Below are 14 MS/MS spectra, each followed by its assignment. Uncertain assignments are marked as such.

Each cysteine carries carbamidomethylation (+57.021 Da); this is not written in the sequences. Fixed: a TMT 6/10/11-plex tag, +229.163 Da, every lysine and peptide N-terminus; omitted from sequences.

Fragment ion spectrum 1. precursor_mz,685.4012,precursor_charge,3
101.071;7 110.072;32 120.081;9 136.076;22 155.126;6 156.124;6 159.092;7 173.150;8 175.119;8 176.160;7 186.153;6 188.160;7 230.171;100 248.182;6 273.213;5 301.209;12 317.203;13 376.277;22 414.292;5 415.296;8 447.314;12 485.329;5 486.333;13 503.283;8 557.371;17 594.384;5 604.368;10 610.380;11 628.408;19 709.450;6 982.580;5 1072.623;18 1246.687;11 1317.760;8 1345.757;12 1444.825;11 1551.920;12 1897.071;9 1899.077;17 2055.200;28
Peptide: SWPKDSSVVYAK
Conf.: 99%
Close rivals: -
Intensity explained: 52%
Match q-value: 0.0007
Protein's organism: Homo sapiens
Peak labels: 376.28 [y1+]; 447.31 [y2+]; 610.38 [y3+]; 709.45 [y4+]; 982.58 [y7+]; 1551.92 [y10+]; 317.20 [b1+]; 503.28 [b2+]; 1072.62 [b5+]; 1246.69 [b7+]; 1345.76 [b8+]; 1444.83 [b9+]; 1317.76 [a8+]; 136.08 [imm Y]; 159.09 [imm W]; 230.17 [whole tag]

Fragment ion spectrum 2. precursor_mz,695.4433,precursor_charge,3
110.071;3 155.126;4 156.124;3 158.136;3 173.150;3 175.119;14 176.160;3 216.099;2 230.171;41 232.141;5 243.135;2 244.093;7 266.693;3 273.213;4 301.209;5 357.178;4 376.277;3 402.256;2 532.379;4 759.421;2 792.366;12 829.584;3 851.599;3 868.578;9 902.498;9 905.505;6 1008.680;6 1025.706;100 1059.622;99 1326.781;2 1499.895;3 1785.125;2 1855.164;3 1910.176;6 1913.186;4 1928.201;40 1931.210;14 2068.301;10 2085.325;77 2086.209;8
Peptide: ATQKGDPVAILKR
Conf.: 99%
Close rivals: -
Intensity explained: 54%
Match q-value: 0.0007
Protein's organism: Homo sapiens
Peak labels: 175.12 [y1+]; 532.38 [y2+]; 266.69 [y2++]; 829.58 [y5+]; 1025.71 [y7+]; 301.21 [b1+]; 402.26 [b2+]; 1059.62 [b6+]; 1326.78 [b9+]; 1008.68 [y7-NH3+]; 273.21 [a1+]; 851.60 [internal-PVAILK]; 230.17 [whole tag]

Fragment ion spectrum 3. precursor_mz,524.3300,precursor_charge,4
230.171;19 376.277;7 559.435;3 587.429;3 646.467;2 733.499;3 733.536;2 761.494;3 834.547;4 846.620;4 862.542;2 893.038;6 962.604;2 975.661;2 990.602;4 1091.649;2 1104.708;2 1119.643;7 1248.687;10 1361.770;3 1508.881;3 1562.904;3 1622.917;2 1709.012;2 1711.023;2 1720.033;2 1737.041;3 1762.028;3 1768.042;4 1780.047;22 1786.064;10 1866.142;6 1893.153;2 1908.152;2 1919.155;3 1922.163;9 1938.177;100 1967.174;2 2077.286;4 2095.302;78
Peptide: KSSTQEEIKK
Conf.: 99%
Close rivals: -
Intensity explained: 24%
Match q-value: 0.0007
Protein's organism: Homo sapiens
Peak labels: 376.28 [y1+]; 733.54 [y2+]; 846.62 [y3+]; 975.66 [y4+]; 1104.71 [y5+]; 587.43 [b1+]; 761.49 [b3+]; 862.54 [b4+]; 990.60 [b5+]; 1119.64 [b6+]; 1248.69 [b7+]; 1361.77 [b8+]; 559.44 [a1+]; 646.47 [a2+]; 733.50 [a3+]; 834.55 [a4+]; 962.60 [a5+]; 1091.65 [a6+]; 230.17 [whole tag]

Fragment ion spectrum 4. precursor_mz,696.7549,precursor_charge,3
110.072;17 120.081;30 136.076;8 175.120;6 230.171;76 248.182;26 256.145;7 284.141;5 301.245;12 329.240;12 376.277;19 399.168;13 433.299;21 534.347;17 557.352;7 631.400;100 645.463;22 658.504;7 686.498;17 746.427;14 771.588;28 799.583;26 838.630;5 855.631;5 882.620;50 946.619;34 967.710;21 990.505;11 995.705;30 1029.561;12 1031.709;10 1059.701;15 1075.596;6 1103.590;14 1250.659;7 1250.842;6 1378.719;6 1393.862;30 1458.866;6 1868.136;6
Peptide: VKIM[Oxidation]LPWDPTGK
Conf.: 99%
Close rivals: -
Intensity explained: 73%
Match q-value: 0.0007
Protein's organism: Homo sapiens
Peak labels: 376.28 [y1+]; 433.30 [y2+]; 534.35 [y3+]; 631.40 [y4+]; 746.43 [y5+]; 1029.56 [y7+]; 329.24 [b1+]; 686.50 [b2+]; 799.58 [b3+]; 946.62 [b4+]; 1059.70 [b5+]; 882.62 [b4-CH4SO+]; 995.71 [b5-CH4SO+]; 1393.86 [b8-CH4SO+]; 301.25 [a1+]; 658.50 [a2+]; 771.59 [a3+]; 1031.71 [a5+]; 256.15 [internal-PW-CO]; 284.14 [internal-PW]; 399.17 [internal-PWD]; 230.17 [whole tag]

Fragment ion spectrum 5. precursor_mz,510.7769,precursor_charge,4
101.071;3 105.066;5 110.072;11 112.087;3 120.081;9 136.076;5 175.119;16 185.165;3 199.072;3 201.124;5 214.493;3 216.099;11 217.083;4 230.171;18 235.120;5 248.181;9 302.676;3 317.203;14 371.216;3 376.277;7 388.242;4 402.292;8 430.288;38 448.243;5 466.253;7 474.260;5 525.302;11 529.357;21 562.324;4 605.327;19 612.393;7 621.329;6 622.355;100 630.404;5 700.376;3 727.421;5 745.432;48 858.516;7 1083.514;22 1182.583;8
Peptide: SIVTDLVSQMDPHGRR
Conf.: 99%
Close rivals: -
Intensity explained: 85%
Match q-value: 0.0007
Protein's organism: Homo sapiens
Peak labels: 175.12 [y1+]; 388.24 [y3+]; 525.30 [y4+]; 622.36 [y5+]; 1083.51 [y9+]; 1182.58 [y10+]; 317.20 [b1+]; 430.29 [b2+]; 529.36 [b3+]; 630.40 [b4+]; 745.43 [b5+]; 858.52 [b6+]; 371.22 [y3-NH3+]; 605.33 [y5-NH3+]; 612.39 [b4-H2O+]; 727.42 [b5-H2O+]; 402.29 [a2+]; 199.07 [internal-TD-H2O]; 201.12 [internal-VT]; 216.10 [internal-SQ]; 217.08 [internal-TD]; 235.12 [internal-PH]; 448.24 [internal-PHGR]; 101.07 [imm Q]; 110.07 [imm H]; 112.09 [imm R-NH3]; 230.17 [whole tag]

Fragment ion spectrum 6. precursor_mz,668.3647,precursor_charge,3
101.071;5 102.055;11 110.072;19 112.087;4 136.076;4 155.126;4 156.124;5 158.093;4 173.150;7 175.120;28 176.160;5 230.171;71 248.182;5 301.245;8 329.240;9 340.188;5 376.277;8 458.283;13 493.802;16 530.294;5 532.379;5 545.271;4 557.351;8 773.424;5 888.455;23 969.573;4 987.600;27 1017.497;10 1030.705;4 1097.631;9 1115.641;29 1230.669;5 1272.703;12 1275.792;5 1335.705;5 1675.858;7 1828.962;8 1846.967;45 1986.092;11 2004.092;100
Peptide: VEVSEDEPASKAQR
Conf.: 99%
Close rivals: -
Intensity explained: 48%
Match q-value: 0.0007
Protein's organism: Homo sapiens
Peak labels: 175.12 [y1+]; 493.80 [y7++]; 1115.64 [y8+]; 1230.67 [y9+]; 329.24 [b1+]; 458.28 [b2+]; 557.35 [b3+]; 773.42 [b5+]; 888.46 [b6+]; 1017.50 [b7+]; 1828.96 [b13+]; 158.09 [y1-NH3+]; 969.57 [y7-NH3+]; 1097.63 [y8-H2O+]; 301.25 [a1+]; 101.07 [imm Q]; 102.06 [imm E]; 112.09 [imm R-NH3]; 230.17 [whole tag]

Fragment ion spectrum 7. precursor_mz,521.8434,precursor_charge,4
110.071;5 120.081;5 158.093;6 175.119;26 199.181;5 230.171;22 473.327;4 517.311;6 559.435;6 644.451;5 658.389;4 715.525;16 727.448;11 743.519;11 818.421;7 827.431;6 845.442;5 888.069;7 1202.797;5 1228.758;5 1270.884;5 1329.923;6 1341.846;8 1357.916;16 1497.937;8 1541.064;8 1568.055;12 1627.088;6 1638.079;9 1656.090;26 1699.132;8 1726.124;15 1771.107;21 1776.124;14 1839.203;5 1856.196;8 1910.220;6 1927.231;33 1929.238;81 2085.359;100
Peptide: KGVLGKSPLSALAR
Conf.: 99%
Close rivals: -
Intensity explained: 34%
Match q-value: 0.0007
Protein's organism: Homo sapiens
Peak labels: 175.12 [y1+]; 517.31 [y5+]; 727.45 [y7+]; 1228.76 [y10+]; 1341.85 [y11+]; 1497.94 [y13+]; 644.45 [b2+]; 743.52 [b3+]; 1270.88 [b6+]; 1357.92 [b7+]; 1568.06 [b9+]; 1726.12 [b11+]; 1839.20 [b12+]; 158.09 [y1-NH3+]; 559.44 [a1+]; 715.53 [a3+]; 1329.92 [a7+]; 230.17 [whole tag]

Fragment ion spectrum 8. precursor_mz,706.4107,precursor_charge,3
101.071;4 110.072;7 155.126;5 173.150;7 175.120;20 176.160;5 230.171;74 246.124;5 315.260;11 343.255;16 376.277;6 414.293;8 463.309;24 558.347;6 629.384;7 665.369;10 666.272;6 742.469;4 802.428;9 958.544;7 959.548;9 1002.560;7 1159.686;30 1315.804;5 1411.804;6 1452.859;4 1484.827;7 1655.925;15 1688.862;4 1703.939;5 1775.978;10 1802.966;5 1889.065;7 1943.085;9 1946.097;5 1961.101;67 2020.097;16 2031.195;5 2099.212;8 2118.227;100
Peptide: LAGSALTDKHSDKS
Conf.: 99%
Close rivals: -
Intensity explained: 40%
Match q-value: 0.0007
Protein's organism: Homo sapiens
Peak labels: 463.31 [y2+]; 665.37 [y4+]; 802.43 [y5+]; 1159.69 [y6+]; 1703.94 [y12+]; 343.26 [b1+]; 414.29 [b2+]; 558.35 [b4+]; 629.38 [b5+]; 742.47 [b6+]; 958.54 [b8+]; 1315.80 [b9+]; 1452.86 [b10+]; 315.26 [a1+]; 110.07 [imm H]; 230.17 [whole tag]

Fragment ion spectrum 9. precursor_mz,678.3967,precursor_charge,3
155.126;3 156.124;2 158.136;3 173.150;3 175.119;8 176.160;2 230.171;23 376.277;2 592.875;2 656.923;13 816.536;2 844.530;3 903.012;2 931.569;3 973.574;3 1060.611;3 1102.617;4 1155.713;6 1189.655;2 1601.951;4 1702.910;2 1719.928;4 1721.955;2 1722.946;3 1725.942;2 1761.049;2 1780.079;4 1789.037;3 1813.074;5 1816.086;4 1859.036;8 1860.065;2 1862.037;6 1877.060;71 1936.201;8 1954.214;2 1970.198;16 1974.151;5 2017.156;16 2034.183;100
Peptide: KQEEEAAKWAR
Conf.: 90%
Close rivals: -
Intensity explained: 15%
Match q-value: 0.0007
Protein's organism: Homo sapiens
Peak labels: 175.12 [y1+]; 931.57 [y6+]; 1060.61 [y7+]; 1189.66 [y8+]; 844.53 [b3+]; 973.57 [b4+]; 1102.62 [b5+]; 1601.95 [b8+]; 816.54 [a3+]; 230.17 [whole tag]

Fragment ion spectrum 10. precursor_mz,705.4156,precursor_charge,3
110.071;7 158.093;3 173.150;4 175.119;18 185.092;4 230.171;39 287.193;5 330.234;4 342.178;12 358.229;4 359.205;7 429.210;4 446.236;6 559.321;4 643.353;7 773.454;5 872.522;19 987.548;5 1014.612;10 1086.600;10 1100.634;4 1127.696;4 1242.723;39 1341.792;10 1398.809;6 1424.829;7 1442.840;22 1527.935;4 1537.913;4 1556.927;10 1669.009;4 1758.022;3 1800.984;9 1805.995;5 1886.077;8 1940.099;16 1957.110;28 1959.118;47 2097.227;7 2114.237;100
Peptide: GAGGQGKLDVTILSPSR
Conf.: 99%
Close rivals: -
Intensity explained: 67%
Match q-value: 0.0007
Protein's organism: Homo sapiens
Peak labels: 175.12 [y1+]; 359.21 [y3+]; 446.24 [y4+]; 559.32 [y5+]; 773.45 [y7+]; 872.52 [y8+]; 987.55 [y9+]; 1100.63 [y10+]; 287.19 [b1+]; 358.23 [b2+]; 1014.61 [b7+]; 1127.70 [b8+]; 1242.72 [b9+]; 1341.79 [b10+]; 1442.84 [b11+]; 1669.01 [b13+]; 158.09 [y1-NH3+]; 342.18 [y3-NH3+]; 429.21 [y4-NH3+]; 1424.83 [b11-H2O+]; 1537.91 [b12-H2O+]; 330.23 [a2+]; 2114.24 [precursor+]; 185.09 [internal-SP]; 230.17 [whole tag]

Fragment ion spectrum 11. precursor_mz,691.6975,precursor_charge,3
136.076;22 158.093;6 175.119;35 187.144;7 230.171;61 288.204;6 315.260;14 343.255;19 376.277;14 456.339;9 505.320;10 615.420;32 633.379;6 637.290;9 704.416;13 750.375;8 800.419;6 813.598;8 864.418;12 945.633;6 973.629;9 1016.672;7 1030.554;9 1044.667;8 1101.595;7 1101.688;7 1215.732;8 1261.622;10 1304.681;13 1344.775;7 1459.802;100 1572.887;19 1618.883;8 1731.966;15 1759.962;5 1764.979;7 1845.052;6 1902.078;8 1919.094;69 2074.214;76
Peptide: M[Oxidation]EMINVSGYVAQEK
Conf.: 50%
Close rivals: MEM[Oxidation]INVSGYVAQEK (40%)
Protein's organism: Homo sapiens
Peak labels for the first candidate: 376.28 [y1+]; 505.32 [y2+]; 633.38 [y3+]; 704.42 [y4+]; 637.29 [b3+]; 750.38 [b4+]; 864.42 [b5+]; 800.42 [b5-CH4SO+]; 136.08 [imm Y]; 230.17 [whole tag]

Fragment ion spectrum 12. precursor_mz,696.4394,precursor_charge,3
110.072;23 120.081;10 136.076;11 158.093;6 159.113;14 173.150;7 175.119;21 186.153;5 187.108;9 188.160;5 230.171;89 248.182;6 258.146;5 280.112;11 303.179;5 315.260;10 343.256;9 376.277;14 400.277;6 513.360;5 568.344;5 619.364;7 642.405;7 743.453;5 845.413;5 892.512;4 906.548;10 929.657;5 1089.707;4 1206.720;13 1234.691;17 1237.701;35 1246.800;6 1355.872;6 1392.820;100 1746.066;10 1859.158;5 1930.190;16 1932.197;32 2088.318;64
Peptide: IGLETVGVKINEK
Conf.: 90%
Close rivals: -
Intensity explained: 26%
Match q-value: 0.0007
Protein's organism: Homo sapiens
Peak labels: 376.28 [y1+]; 619.36 [y3+]; 1089.71 [y5+]; 343.26 [b1+]; 400.28 [b2+]; 513.36 [b3+]; 642.41 [b4+]; 743.45 [b5+]; 1355.87 [b9+]; 315.26 [a1+]; 230.17 [whole tag]

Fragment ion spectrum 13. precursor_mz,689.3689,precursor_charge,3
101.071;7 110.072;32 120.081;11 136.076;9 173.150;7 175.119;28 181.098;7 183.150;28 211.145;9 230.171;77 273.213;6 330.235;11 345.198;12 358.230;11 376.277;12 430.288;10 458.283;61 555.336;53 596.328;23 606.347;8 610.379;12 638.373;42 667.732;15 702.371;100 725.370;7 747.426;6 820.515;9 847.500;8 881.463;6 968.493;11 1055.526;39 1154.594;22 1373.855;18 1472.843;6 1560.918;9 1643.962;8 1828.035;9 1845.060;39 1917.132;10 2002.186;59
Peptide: DIPM[Oxidation]PLVSSGVEHGNLR
Conf.: 99%
Close rivals: -
Intensity explained: 65%
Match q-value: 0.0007
Protein's organism: Homo sapiens
Peak labels: 175.12 [y1+]; 596.33 [y5+]; 725.37 [y6+]; 881.46 [y8+]; 968.49 [y9+]; 1055.53 [y10+]; 1154.59 [y11+]; 345.20 [b1+]; 458.28 [b2+]; 555.34 [b3+]; 702.37 [b4+]; 638.37 [b4-CH4SO+]; 430.29 [a2+]; 183.15 [internal-IP-CO]; 211.15 [internal-IP]; 110.07 [imm H]; 230.17 [whole tag]

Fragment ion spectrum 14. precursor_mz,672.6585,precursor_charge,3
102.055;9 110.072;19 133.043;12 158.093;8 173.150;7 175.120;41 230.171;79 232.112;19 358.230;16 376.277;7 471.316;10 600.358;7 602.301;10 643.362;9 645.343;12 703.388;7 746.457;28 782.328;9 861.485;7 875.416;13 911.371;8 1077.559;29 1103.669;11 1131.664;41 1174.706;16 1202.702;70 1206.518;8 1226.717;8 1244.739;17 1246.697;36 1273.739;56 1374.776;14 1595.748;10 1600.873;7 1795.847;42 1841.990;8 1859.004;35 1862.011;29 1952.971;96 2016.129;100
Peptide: QIECDSEDM[Oxidation]KMR
Conf.: 80%
Close rivals: QIECDSEDMKM[Oxidation]R (10%)
Protein's organism: Homo sapiens
Peak labels for the first candidate: 175.12 [y1+]; 358.23 [b1+]; 471.32 [b2+]; 600.36 [b3+]; 875.42 [b5+]; 1206.52 [b8+]; 158.09 [y1-NH3+]; 746.46 [y4-CH4SO+]; 861.49 [y5-CH4SO+]; 1077.56 [y7-CH4SO+]; 102.06 [imm E]; 133.04 [imm C(cam)]; 230.17 [whole tag]

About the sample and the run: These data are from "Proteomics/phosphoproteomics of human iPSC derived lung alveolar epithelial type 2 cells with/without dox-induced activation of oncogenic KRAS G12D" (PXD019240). The biological material was derived from Homo sapiens. Cleaved with trypsin. Tandem mass spectra were obtained on Q Exactive HF-X. The software merged each recognised isotope cluster into one peak at charge 1.